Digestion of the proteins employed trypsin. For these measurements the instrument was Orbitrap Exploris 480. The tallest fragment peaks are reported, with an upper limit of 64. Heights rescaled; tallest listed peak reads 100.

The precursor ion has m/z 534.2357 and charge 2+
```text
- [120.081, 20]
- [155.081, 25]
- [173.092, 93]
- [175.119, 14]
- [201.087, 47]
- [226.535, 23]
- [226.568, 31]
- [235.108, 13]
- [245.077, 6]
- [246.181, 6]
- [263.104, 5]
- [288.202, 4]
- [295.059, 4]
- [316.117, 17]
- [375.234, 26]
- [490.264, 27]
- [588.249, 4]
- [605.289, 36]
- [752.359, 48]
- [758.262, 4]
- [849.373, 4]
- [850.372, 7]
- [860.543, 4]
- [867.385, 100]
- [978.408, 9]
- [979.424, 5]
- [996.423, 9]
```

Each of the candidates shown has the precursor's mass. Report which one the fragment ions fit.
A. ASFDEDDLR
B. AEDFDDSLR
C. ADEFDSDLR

B. Match counts for b and y ions: 3 for A, 10 for B and 7 for C.

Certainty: high
Peak annotations: 120.081 imm F; 173.092 a2; 175.119 y1; 201.087 b2; 235.108 int(DF-CO); 245.077 int(ED); 263.104 int(DF); 288.202 y2; 316.117 b3; 375.234 y3; 490.264 y4; 605.289 y5; 752.359 y6; 849.373 y7-H2O; 867.385 y7; 978.408 y8-H2O; 996.423 y8